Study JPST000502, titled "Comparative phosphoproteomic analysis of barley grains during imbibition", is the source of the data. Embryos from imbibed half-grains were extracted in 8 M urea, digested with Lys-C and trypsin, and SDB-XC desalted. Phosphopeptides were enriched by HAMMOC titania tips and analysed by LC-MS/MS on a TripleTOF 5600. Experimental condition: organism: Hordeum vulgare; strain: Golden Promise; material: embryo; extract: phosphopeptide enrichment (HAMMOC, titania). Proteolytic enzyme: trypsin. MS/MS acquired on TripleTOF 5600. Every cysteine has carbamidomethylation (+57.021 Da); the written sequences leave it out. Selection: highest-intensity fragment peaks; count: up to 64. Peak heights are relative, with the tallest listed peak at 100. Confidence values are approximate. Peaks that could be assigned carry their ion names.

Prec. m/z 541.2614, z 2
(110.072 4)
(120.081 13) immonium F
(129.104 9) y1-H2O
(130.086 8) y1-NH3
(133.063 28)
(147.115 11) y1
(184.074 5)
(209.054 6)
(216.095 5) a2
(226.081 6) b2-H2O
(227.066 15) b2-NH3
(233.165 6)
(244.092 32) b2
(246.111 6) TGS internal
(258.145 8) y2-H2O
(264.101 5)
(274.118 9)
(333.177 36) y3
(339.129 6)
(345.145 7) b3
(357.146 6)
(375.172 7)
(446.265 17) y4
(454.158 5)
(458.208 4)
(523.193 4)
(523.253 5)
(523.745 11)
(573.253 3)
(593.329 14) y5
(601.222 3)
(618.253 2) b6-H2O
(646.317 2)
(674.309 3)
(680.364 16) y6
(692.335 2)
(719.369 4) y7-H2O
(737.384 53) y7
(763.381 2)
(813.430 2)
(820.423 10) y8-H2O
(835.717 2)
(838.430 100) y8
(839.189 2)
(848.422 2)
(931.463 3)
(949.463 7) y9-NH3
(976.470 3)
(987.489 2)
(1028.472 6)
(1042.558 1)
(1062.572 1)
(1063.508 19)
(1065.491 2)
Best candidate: DQTGSFLGEK
Confidence in the match: very high
Competing matches: nothing close
Mods: none
Molecular formula: C46H72N12O18
Error: -0.5 ppm
Cleavages seen: 7 of 9
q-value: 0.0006
Observed mass: 1080.508 Da